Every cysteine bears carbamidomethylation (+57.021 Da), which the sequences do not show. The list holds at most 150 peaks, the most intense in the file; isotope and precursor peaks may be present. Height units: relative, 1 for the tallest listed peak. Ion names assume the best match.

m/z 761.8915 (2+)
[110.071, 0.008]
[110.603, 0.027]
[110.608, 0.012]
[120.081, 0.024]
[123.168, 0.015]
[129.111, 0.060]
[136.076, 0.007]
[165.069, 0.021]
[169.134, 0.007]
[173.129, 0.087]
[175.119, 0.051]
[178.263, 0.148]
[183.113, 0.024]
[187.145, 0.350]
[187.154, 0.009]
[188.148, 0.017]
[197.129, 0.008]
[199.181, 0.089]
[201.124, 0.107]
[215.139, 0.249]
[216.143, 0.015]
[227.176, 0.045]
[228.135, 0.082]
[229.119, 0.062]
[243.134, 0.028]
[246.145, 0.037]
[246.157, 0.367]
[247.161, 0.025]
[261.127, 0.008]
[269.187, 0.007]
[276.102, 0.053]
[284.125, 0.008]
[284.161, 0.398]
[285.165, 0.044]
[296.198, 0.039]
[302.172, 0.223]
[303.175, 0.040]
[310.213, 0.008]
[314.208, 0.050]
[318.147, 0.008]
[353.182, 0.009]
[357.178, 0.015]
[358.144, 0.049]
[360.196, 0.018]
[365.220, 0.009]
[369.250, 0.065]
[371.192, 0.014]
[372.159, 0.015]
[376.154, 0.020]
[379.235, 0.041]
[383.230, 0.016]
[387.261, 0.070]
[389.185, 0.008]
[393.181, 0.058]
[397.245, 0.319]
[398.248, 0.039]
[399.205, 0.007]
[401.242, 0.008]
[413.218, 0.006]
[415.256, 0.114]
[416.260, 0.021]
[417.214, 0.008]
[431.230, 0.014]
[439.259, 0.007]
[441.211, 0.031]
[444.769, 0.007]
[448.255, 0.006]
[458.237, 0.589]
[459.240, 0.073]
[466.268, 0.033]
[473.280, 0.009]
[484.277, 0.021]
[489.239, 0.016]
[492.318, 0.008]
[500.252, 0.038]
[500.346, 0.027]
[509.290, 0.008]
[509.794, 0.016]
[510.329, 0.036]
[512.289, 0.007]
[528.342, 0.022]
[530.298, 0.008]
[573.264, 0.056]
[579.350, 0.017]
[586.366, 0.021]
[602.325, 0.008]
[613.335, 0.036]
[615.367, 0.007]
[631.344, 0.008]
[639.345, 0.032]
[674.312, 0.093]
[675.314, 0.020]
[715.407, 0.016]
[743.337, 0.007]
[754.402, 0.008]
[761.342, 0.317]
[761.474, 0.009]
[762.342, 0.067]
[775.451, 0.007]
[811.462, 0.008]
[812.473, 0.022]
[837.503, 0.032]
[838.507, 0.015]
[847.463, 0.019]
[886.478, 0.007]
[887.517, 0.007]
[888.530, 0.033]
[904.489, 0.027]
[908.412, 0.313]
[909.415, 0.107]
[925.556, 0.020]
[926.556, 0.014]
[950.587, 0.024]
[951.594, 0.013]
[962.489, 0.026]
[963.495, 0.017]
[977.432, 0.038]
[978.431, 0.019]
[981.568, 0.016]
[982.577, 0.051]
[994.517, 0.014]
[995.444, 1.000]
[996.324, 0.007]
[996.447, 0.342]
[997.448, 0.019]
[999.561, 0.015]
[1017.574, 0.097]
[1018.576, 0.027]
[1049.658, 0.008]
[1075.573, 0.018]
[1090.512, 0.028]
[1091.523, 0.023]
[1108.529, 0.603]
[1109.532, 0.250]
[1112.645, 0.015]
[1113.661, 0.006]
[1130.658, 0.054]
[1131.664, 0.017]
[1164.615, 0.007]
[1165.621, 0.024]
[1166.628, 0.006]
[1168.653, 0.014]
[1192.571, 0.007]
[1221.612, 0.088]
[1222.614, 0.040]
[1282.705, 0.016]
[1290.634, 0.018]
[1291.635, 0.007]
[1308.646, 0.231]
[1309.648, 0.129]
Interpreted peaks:
y1 +R	175.119
y2 +A	246.157
y4 +PD	458.237
y5 +D	573.264
y6 +T	674.312
y8 +FS	908.412
y9 +S	995.444
y10 +I	1108.529
y11 +I	1221.612
y12 +S	1308.646
b2 +TL	215.139
b3 +S	302.172
b4 +I	415.256
b5 +I	528.342
b6 +S	615.367
y4-NH3	441.211
y7-H2O	743.337
y9-H2O	977.432
y10-H2O	1090.512
y12-H2O	1290.634
b2-H2O	197.129
b3-H2O	284.161
b4-H2O	397.245
b5-H2O	510.329
a2	187.145
a4	387.261
a5	500.346
int(LS-CO)	173.129
int(LS-H2O)	183.113
int(II-CO)	199.181
int(LS)	201.124
int(II)	227.176
int(PDA)	284.125
int(LSI-H2O)	296.198
int(LSI)	314.208
int(SIIS)	401.242
immonium F	120.081
a2 13C	188.148
b2 13C	216.143
y2 13C	247.161
b3-H2O 13C	285.165
b3 13C	303.175
b4-H2O 13C	398.248
b4 13C	416.260
y4 13C	459.240
y6 13C	675.314
y8 13C	909.415
y9-H2O 13C	978.431
y9 13C	996.447
y9 13C2	997.448
y10-H2O 13C	1091.523
y10 13C	1109.532
y11 13C	1222.614
y12-H2O 13C	1291.635
y12 13C	1309.648
Putative peptide: TLSIISFSTDPDAR
Assignment confidence: 99%
Modified residues: none
Molecular formula: C66H107N17O24
Calculated mass: 1521.7675 Da
Mass error: +0.6 ppm
Intensity explained: 74%
Bonds covered: 10 of 13
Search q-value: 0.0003
Observed mass: 1521.768 Da

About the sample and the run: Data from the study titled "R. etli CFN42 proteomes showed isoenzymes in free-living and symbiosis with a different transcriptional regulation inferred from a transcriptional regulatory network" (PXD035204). Organism of origin: Rhizobium etli CFN 42. Proteolysis was carried out with trypsin. Note that the data were acquired on LTQ with HCD fragmentation.